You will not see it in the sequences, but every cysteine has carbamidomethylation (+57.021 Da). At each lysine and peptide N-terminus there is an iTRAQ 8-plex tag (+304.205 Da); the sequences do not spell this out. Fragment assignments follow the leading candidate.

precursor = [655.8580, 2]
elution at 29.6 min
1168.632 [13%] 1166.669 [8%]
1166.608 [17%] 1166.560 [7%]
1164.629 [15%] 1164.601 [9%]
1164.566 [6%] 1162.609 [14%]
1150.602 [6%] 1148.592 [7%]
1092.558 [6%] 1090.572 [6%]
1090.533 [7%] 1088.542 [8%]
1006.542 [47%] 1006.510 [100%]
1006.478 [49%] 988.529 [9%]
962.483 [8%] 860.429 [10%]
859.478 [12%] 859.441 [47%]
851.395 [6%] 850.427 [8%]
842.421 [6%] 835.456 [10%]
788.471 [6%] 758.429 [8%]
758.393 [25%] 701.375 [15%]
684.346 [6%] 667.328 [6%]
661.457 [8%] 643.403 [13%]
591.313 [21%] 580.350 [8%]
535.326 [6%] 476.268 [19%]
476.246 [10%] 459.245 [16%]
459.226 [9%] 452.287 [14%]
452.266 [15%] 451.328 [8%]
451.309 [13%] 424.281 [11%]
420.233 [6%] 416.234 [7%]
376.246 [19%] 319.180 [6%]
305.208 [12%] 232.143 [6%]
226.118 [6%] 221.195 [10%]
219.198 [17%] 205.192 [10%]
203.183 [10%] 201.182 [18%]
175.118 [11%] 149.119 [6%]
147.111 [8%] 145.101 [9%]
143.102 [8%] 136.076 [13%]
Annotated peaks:
y1 +R 175.12
y2 +G 232.14
y4 +PF 476.27
y6 +PQ 701.38
y7 +G 758.39
y8 +T 859.44
b1 +F 452.29
b5 835.46
y4-NH3 459.23
y6-NH3 684.35
y8-NH3 842.42
b2-H2O 535.33
a1 424.28
Best hit: FTGPQPFGR [secure]
Mods: only the fixed ones
Chemical formula: C54[13C]7H91N16[15N]O15
Theoretical neutral mass: 1309.7086 Da
Mass error: -5.4 ppm
Precursor neutral mass: 1309.701 Da
Residues whose order the peaks leave open: P4-Q5, P6-F7

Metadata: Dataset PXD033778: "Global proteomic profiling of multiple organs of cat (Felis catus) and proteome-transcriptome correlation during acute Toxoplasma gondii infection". Sample: Felis catus. The digesting enzyme was trypsin. Run on TripleTOF 5600.